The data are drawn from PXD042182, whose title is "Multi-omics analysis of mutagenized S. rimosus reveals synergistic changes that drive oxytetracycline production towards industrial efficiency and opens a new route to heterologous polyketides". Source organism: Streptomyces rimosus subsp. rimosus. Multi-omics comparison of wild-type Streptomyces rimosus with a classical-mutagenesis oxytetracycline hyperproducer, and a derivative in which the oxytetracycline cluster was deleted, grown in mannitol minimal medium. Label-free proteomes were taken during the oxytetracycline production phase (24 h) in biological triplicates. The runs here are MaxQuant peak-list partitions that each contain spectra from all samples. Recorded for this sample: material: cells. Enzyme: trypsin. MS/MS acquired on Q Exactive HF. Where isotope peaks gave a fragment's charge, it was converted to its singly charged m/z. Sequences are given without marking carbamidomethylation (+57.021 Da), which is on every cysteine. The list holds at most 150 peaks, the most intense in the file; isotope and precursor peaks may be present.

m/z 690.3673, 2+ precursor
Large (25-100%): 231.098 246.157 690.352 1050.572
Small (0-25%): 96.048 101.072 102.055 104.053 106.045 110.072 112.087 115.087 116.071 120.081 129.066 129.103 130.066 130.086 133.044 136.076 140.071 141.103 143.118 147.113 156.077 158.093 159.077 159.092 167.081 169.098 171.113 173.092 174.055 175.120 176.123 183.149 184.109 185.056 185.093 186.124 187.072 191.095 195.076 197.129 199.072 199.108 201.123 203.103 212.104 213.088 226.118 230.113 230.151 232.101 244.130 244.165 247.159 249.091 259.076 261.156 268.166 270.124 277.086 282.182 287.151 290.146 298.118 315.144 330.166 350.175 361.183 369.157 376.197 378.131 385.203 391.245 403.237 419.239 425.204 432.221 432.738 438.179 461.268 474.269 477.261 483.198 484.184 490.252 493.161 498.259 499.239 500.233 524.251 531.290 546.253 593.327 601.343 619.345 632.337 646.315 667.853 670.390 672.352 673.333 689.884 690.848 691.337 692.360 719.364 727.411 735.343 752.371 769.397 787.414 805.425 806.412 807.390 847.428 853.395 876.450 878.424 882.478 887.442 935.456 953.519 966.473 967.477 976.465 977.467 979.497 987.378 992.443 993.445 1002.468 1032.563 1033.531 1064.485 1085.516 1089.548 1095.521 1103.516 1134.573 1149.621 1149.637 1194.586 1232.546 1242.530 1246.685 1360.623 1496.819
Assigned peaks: {"175.120": "y1", "246.157": "y2", "361.183": "y3", "432.221": "y4", "531.290": "y5", "632.337": "y6", "769.397": "y7", "385.203": "y7++", "882.478": "y8", "953.519": "y9", "477.261": "y9++", "1050.572": "y10", "1149.637": "y11", "231.098": "b2", "330.166": "b3", "498.259": "b5", "1134.573": "b11", "158.093": "y1-NH3", "752.371": "y7-NH3", "376.197": "y7-H2O++", "432.738": "y8-H2O++", "1032.563": "y10-H2O", "213.088": "b2-H2O", "593.327": "b6-H2O", "203.103": "a2", "141.103": "int PA-CO", "143.118": "int VA-CO", "159.077": "int AD-CO", "169.098": "int PA", "171.113": "int VA", "187.072": "int AD", "197.129": "int VP", "201.123": "int TV", "268.166": "int VPA", "282.182": "int PAL", "419.239": "int PALH", "102.055": "E immonium", "110.072": "H immonium", "112.087": "R-NH3 immonium", "176.123": "y1 M+1", "232.101": "b2 M+1", "247.159": "y2 M+1"}
Peptide matches:
#1 TEVPALHTVADAR (high)
Chemical formula: C59H98N18O20
Cleavages seen: 11 of 12
Taxon: Streptomyces rimosus
Order taken from the database: T1-E2